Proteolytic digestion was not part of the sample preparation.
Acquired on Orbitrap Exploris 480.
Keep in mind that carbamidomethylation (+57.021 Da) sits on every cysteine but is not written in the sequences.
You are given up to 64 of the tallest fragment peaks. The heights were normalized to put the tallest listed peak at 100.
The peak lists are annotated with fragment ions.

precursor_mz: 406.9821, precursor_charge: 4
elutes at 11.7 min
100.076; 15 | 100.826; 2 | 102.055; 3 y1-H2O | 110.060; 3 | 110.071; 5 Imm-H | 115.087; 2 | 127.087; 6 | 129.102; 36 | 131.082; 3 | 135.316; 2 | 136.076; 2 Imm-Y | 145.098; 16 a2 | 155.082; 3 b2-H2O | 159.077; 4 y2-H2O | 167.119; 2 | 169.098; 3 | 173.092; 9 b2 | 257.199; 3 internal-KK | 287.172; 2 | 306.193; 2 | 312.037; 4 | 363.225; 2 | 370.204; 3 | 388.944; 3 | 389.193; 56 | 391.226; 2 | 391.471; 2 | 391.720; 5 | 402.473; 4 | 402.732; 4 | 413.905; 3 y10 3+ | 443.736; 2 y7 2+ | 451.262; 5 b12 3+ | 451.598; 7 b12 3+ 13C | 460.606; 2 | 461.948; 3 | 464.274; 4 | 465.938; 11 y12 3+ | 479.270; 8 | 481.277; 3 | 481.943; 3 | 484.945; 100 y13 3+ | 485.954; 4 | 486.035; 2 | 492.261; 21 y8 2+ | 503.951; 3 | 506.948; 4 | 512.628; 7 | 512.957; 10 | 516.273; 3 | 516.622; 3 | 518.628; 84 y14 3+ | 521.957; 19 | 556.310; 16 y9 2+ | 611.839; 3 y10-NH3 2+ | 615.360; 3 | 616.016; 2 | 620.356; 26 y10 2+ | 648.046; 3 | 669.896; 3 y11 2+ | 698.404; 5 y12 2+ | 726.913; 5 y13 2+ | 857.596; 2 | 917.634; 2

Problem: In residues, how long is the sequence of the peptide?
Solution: Length: 15 residues.

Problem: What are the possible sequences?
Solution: ATGGVKKPHRYRPGT (secure)

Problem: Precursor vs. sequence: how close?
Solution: Taking 406.9812 as the calculated m/z, the error equals +2.2 ppm.